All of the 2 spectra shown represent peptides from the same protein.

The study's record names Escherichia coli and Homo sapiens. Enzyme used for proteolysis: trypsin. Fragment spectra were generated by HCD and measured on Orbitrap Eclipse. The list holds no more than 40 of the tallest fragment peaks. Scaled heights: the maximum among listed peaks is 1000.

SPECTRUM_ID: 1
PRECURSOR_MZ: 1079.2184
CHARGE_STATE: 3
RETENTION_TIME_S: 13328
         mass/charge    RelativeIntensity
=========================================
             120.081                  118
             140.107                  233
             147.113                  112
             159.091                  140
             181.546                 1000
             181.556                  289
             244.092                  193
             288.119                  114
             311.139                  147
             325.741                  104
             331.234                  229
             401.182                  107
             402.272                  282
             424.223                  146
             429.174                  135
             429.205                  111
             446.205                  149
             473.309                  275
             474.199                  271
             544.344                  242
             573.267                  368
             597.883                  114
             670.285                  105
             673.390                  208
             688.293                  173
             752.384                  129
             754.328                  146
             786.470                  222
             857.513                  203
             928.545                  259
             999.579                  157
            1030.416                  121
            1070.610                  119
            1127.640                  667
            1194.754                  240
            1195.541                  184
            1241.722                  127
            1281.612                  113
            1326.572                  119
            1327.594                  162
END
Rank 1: GTEWVDPEDPTVIAENELLGAAAAIEAAAK[+56.0262]K
Conf.: probable, 90%
Explained peaks:
y1	147.113
y2	331.234
y3	402.272
y4	473.309
y5	544.344
y6	673.390
y7	786.470
y8	857.513
y9	928.545
y10	999.579
y11	1070.610
y12	1127.640
b3	288.119
b4	474.199
b5	573.267
b6	688.293
b12	1326.572
b6-H2O	670.285
a4	446.205
internal EN	244.092
internal WVD	401.182
immonium W	159.091

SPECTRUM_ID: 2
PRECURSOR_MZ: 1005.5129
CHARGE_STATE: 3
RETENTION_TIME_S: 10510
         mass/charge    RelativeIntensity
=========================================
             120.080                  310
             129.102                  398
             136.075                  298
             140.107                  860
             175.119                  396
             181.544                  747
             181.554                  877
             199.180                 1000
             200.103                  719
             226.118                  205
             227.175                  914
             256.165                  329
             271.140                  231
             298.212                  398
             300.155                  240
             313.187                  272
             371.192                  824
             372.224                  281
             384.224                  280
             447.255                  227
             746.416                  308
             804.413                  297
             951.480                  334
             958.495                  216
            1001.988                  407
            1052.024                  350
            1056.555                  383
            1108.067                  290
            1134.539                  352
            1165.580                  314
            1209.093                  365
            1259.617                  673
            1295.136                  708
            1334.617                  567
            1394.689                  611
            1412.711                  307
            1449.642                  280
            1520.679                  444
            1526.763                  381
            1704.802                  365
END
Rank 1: ILAQATSDLVNAIK[+56.0262]ADAEGESDLENSRK
Conf.: probable, 85%
Close rivals: anything else, outside chance, 15%
Explained peaks:
y6	746.416
y10	1134.539
y12	1334.617
y13	1449.642
y14	1520.679
y15	1704.802
y18 2+	1001.988
y20 2+	1108.067
y21 2+	1165.580
y22 2+	1209.093
y23 2+	1259.617
y24 2+	1295.136
y26 2+	1394.689
b2	227.175
b3	298.212
y1-H2O	129.102
a2	199.180
internal AQ	200.103
internal K[+56.0262]A	256.165
internal AQA	271.140
internal LAQ	313.187
internal K[+56.0262]AD	371.192
internal LAQA	384.224

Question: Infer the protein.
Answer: Talin-1 (TLN1, Q9Y490, Homo sapiens).